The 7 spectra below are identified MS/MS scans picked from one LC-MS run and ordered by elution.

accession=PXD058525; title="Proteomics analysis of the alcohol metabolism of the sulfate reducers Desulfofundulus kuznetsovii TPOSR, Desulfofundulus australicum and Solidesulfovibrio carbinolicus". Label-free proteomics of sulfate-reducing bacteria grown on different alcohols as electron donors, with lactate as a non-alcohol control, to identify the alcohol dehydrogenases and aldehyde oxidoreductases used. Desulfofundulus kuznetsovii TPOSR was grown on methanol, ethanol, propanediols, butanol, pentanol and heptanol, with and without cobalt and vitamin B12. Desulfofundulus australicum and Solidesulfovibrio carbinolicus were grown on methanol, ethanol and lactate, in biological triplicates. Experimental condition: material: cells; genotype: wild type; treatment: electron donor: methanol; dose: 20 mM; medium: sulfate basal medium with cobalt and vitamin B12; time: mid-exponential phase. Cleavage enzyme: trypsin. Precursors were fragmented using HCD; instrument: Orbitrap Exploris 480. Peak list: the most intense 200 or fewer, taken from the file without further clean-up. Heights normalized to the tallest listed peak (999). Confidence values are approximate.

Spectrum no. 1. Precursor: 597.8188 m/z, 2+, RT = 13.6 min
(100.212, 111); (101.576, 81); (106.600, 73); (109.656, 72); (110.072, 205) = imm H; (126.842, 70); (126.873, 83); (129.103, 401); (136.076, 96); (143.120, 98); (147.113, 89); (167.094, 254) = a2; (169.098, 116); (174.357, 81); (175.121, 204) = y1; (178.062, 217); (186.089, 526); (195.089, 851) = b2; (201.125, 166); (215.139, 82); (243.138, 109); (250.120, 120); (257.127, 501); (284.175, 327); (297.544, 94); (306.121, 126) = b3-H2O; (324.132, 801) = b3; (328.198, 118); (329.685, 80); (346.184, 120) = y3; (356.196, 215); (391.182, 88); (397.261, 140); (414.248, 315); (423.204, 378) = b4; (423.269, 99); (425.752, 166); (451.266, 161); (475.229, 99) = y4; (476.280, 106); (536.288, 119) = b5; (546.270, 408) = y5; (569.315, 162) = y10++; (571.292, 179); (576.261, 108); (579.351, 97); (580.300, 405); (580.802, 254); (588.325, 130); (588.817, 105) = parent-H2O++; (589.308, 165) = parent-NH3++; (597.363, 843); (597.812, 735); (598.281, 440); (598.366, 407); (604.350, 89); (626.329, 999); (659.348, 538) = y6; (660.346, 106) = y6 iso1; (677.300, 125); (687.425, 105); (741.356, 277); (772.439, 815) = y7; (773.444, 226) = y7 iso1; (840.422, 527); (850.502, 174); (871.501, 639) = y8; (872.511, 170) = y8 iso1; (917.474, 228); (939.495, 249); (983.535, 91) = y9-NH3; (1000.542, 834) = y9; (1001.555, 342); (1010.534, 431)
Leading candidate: GHEVILAENGR [99%]
PTMs: none
Formula: C50H83N17O17
Precursor mass error: +6.5 ppm
Bonds covered: 9 of 10
Order not shown by the fragments: N9-G10

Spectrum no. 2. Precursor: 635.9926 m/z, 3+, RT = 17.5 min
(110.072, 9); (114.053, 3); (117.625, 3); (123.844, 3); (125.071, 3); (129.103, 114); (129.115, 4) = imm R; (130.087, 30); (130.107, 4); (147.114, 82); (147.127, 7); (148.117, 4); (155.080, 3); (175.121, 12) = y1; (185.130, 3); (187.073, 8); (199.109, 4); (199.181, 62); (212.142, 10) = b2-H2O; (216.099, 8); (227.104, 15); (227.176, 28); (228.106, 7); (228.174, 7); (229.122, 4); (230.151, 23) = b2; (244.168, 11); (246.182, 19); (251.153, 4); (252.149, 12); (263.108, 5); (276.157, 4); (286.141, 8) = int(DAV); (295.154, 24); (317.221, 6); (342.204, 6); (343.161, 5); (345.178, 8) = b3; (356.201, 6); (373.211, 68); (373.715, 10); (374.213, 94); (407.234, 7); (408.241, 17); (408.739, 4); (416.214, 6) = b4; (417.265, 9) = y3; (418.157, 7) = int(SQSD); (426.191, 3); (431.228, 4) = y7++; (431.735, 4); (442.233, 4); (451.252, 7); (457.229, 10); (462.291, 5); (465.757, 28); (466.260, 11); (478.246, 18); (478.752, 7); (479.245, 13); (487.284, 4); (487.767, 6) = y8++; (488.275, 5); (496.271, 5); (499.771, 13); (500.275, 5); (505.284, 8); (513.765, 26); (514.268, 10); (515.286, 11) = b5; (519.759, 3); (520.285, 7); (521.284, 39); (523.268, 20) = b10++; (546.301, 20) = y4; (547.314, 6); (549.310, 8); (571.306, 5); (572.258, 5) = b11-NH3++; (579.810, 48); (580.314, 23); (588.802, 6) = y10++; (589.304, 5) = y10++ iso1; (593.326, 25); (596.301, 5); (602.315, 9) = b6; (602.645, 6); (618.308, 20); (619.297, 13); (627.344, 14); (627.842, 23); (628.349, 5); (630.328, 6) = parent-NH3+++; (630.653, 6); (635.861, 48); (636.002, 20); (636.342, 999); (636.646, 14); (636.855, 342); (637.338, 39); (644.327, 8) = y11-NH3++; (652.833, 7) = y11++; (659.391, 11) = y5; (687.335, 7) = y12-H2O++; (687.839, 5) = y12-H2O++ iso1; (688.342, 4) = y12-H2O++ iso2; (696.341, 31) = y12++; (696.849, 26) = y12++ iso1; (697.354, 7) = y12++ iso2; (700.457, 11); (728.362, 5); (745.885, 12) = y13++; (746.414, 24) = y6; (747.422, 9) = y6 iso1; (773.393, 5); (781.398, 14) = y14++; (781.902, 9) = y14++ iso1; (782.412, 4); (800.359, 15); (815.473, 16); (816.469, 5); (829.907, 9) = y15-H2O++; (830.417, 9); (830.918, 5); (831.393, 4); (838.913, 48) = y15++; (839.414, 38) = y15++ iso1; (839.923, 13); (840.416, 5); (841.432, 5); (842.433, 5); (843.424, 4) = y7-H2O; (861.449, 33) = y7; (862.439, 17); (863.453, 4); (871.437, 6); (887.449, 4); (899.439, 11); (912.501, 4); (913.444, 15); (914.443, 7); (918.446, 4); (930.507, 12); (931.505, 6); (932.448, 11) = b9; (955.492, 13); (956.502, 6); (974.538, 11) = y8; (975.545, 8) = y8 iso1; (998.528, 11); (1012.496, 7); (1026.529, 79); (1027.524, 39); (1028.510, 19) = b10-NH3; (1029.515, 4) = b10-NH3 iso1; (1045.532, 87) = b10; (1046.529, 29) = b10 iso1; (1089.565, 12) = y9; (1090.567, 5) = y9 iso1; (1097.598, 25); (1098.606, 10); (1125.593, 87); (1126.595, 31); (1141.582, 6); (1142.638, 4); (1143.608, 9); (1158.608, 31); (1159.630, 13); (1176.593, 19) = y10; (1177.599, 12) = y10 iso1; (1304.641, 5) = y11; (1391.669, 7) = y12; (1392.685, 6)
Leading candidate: TKDAVSQSDLDSIENKR [99%]
PTMs: none
Formula: C77H132N24O32
Precursor mass error: +6.3 ppm
Bonds covered: 14 of 16
Order not shown by the fragments: T1-K2, N15-K16
Another precursor seems to contribute: ILDDDRINAVK/2 at m/z 636.35, with y1 147.114, b2 227.176, y2 246.182, y3 317.221, b3 342.204, b4 457.229, b6 728.362, y7 815.473, y8 930.507, b8 955.492, b9 1026.529, b10 1125.593

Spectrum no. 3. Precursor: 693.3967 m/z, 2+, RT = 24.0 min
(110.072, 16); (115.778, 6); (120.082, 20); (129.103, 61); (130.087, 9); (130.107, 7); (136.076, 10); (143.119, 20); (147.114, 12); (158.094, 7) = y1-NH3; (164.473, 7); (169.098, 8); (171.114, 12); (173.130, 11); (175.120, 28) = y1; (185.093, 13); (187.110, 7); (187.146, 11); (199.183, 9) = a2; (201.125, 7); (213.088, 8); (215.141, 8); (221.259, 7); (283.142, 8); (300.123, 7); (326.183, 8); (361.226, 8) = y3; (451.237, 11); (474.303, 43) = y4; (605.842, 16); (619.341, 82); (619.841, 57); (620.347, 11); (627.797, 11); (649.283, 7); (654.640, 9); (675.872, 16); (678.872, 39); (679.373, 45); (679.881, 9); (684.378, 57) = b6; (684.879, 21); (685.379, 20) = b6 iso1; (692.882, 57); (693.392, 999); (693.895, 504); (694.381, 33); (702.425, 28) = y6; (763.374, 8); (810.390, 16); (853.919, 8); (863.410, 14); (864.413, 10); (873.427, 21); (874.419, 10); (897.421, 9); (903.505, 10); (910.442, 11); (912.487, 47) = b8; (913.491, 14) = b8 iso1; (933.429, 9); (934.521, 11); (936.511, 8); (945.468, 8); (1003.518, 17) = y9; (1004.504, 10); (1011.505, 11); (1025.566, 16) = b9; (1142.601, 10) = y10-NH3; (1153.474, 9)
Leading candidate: LLRGEDIDLVSR [90%]
PTMs: none
Formula: C59H104N18O20
Precursor mass error: +8.2 ppm
Bonds covered: 5 of 11
Order not shown by the fragments: L1-R3, G4-D6, I7-D8, V10-S11

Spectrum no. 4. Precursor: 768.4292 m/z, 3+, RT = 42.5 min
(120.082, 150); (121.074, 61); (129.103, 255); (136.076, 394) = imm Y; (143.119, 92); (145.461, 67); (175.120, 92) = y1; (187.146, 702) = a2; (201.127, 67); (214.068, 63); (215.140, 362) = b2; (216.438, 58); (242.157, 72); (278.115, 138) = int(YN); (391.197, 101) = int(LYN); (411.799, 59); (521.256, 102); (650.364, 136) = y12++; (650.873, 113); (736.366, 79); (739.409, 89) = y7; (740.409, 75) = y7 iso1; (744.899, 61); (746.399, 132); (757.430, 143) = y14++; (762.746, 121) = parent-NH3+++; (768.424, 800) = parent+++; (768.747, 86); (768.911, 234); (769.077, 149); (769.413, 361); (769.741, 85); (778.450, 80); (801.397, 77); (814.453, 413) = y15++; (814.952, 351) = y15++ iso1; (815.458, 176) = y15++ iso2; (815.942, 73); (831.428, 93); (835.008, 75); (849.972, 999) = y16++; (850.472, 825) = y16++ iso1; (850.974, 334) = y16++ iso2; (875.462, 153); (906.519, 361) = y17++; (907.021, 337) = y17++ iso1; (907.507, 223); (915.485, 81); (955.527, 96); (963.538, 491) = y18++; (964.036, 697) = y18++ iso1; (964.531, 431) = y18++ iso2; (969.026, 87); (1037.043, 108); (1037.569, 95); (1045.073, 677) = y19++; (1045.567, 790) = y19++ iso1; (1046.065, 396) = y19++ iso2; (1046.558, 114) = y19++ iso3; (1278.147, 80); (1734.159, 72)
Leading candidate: TLYNLANTLYALGRPAEAVPR [90%]
PTMs: none
Formula: C104H167N29O30
Precursor mass error: +9.7 ppm
Bonds covered: 9 of 20
Order not shown by the fragments: T1-L2, T8-L9, Y10-R14, P15-P20

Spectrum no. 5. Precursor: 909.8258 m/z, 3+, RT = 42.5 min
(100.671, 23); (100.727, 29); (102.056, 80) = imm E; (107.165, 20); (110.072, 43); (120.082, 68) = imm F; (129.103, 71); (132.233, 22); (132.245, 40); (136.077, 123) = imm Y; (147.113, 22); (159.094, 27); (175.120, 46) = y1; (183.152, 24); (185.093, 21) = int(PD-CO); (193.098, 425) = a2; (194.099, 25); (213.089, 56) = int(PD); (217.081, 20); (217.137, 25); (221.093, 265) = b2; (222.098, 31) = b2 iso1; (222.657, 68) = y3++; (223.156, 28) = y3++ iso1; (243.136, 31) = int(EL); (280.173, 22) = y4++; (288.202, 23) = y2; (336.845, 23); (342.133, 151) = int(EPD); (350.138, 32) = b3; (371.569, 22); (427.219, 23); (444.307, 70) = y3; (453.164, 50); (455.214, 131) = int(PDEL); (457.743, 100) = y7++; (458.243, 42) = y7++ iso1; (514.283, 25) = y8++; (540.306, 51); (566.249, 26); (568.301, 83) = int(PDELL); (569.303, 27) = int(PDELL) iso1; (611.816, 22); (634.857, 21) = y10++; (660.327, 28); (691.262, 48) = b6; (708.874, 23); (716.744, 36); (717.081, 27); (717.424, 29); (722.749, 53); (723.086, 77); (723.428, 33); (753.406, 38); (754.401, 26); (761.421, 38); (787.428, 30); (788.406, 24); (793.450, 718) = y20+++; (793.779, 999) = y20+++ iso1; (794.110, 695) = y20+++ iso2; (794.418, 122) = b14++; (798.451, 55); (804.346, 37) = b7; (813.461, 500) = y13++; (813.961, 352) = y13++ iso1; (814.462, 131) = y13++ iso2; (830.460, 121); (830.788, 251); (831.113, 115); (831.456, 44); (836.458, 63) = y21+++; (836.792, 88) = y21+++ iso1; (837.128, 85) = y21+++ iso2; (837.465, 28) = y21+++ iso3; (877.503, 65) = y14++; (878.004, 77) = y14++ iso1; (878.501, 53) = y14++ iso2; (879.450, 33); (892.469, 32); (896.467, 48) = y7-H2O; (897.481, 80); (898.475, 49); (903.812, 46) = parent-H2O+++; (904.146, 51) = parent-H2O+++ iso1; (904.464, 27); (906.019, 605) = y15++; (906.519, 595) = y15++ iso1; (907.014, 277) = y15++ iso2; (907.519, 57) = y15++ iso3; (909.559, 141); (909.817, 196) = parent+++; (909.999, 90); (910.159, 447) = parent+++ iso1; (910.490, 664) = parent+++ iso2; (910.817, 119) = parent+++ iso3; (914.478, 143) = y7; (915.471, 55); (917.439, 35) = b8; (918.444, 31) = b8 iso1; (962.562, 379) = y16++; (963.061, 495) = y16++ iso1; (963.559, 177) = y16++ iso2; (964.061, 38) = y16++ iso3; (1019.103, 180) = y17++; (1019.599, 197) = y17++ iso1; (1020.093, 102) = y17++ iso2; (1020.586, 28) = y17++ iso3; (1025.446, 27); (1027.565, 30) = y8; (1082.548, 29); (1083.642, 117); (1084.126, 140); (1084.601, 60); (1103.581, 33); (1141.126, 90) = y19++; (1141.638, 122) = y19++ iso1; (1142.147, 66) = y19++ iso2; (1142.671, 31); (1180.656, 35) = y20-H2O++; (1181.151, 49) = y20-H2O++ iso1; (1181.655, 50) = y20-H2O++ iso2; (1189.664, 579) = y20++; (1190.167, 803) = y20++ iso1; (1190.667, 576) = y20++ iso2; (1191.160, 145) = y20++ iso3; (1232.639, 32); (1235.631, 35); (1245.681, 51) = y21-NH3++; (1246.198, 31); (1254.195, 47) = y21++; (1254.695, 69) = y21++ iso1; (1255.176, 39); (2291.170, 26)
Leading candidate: GYEPDELLGKPLFQLIPEEDRLR [99%]
PTMs: none
Formula: C124H195N31O38
Precursor mass error: +10.1 ppm
Bonds covered: 16 of 22
Order not shown by the fragments: G1-Y2, D5-E6, P11-F13, P17-E19

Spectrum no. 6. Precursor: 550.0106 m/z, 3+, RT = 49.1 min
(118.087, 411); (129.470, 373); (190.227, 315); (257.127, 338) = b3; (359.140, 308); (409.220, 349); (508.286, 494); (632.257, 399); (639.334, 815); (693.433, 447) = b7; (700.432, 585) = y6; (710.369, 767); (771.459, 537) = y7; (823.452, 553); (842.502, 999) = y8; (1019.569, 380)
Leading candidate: NAALPILLAAPLLTEK [90%]
PTMs: none
Formula: C77H134N18O21
Precursor mass error: +7.8 ppm
Bonds covered: 5 of 15
Order not shown by the fragments: N1-A3, L4-L7, P11-K16

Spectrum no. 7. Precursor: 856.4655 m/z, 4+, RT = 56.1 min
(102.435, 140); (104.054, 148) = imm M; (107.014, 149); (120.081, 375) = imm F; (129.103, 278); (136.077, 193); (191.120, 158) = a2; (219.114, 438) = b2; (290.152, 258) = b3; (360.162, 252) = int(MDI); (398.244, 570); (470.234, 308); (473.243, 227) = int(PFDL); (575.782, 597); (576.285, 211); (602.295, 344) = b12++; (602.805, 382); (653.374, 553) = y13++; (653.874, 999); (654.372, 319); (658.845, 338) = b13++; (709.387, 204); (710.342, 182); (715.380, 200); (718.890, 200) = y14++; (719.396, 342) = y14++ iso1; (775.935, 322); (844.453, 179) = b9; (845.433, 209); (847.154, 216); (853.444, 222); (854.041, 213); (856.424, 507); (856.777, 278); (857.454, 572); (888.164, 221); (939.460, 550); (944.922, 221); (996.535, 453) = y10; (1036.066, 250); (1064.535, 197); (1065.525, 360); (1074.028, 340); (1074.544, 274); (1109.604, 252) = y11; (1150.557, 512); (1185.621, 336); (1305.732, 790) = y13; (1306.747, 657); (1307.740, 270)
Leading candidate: FAAAQAAGRPFDLVVMDILMPVLSGHEGLAGIR [90%]
PTMs: none
Formula: C154H248N42O42S2
Precursor mass error: +9.5 ppm
Bonds covered: 9 of 32
Order not shown by the fragments: F1-A2, A4-R9, P10-D12, V14-L19, P21-V22, S24-R33